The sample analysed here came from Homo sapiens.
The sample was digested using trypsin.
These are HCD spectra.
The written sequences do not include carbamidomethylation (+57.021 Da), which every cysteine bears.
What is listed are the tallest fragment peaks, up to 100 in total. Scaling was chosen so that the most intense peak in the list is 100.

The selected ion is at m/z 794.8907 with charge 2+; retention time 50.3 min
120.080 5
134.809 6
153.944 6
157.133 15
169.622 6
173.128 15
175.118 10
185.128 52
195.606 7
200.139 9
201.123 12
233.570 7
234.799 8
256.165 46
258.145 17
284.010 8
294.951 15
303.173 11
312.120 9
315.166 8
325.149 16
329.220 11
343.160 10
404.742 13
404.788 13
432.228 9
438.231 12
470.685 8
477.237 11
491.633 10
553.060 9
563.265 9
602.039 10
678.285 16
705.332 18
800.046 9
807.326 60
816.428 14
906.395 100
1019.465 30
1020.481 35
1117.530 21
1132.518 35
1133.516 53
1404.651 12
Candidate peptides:
1. ALAAQNIVEDMEQR as its M+1 isotope	0.90
Monoisotopic mass: 1586.7723 Da
Share of listed intensity explained: 46%
Bonds covered: 8 of 13
Source protein: UDP-N-acetylhexosamine pyrophosphorylase (UAP1, Q16222)
Residues: 229-242
Species: Homo sapiens
Neutral mass: 1587.767 Da (M+1 peak)
Peaks accounted for: 157.133 -> a2 | 175.118 -> y1 | 185.128 -> b2 | 256.165 -> b3 | 303.173 -> y2 | 438.231 -> b5-17 | 678.285 -> y5 | 807.326 -> y6 | 906.395 -> y7 | 1133.516 -> y9